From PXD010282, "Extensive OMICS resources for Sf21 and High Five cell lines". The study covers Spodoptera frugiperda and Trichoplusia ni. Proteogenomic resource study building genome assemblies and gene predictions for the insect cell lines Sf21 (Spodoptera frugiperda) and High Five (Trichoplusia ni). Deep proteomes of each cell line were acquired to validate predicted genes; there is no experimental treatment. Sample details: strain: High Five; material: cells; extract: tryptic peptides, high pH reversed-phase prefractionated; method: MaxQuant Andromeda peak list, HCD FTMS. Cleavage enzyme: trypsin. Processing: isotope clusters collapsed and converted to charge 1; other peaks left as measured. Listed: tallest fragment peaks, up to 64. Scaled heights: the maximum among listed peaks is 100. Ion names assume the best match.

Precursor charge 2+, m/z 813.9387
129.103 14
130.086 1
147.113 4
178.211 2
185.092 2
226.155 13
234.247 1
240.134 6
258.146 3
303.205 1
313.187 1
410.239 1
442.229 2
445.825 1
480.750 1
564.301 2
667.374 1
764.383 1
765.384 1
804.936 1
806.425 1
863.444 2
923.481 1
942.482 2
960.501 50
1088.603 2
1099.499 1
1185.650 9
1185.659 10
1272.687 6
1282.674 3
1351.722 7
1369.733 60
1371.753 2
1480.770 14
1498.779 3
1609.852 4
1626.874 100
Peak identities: {"y1 +K": 147.113, "y3 +GV": 303.205, "y6 +SSS": 564.301, "y8 +AE": 764.383, "y9 +V": 863.444, "y10 +P": 960.501, "y10^2+": 480.750, "y11 +K": 1088.603, "y12 +P": 1185.650, "y13 +S": 1272.687, "y14 +P": 1369.733, "y15 +E": 1498.779, "b2 +KE": 258.146, "b4 +PS": 442.229, "b6 +PK": 667.374, "b15": 1480.770, "y1-H2O": 129.103, "y1-NH3": 130.086, "y10-H2O": 942.482, "y14-H2O": 1351.722, "b2-H2O": 240.134, "precursor-H2O^2+": 804.936, "precursor": 1626.874, "internal-PS": 185.092, "internal-PK": 226.155, "internal-SPK": 313.187, "internal-PSPK": 410.239}
Candidate sequences:
* KEPSPKPVAESSSGVK, probability 99%
Modified residues: none
Error: +0.2 ppm
Source protein: Bifunctional glutamate/proline--tRNA ligase (LOC113498448, A0A7E5W0U1)
Position in protein: 1185-1200
Precursor neutral mass: 1625.863 Da
Residues whose order the peaks leave open: A9-E10, G14-V15